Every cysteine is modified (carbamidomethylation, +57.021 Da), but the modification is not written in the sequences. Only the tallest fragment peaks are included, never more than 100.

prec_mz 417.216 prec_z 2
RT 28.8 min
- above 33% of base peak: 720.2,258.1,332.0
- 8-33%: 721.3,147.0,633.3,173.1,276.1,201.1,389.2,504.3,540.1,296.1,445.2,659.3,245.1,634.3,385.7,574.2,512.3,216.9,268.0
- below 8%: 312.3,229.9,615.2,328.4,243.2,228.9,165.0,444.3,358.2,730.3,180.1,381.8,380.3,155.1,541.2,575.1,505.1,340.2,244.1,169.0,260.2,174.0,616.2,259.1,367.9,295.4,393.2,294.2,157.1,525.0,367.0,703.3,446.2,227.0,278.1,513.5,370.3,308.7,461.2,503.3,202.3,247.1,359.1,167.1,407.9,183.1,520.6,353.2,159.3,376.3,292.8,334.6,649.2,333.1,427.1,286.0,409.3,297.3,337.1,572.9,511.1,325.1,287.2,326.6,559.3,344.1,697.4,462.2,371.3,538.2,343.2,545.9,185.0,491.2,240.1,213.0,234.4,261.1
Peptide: LSEDIEK, 99%
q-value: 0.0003 | Organism: Filifactor alocis | Precursor neutral mass: 832.417 Da | Stretches of unproven order: none
Assignments: 720.2 y6, 258.1 y2-H2O, 721.3 y6 iso1, 147.0 y1, 633.3 y5, 173.1 a2, 276.1 y2, 201.1 b2, 389.2 y3, 504.3 y4, 540.1 b5-H2O, 445.2 b4, 659.3 a6, 634.3 y5 iso1, 615.2 y5-H2O, 541.2 b5-H2O iso1, 505.1 y4 iso1, 703.3 y6-NH3, 446.2 b4 iso1, 183.1 b2-H2O, 427.1 b4-H2O

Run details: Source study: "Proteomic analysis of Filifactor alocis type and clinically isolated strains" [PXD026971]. The sample was taken from Filifactor alocis. Experimental condition: material: cells; medium: fastidious anaerobe agar; time: 3 days; extract: tryptic digest (PreOmics iST). The digestion used trypsin. Acquisition: HCD on Orbitrap Fusion. Fragment tolerance: 0.5 m/z.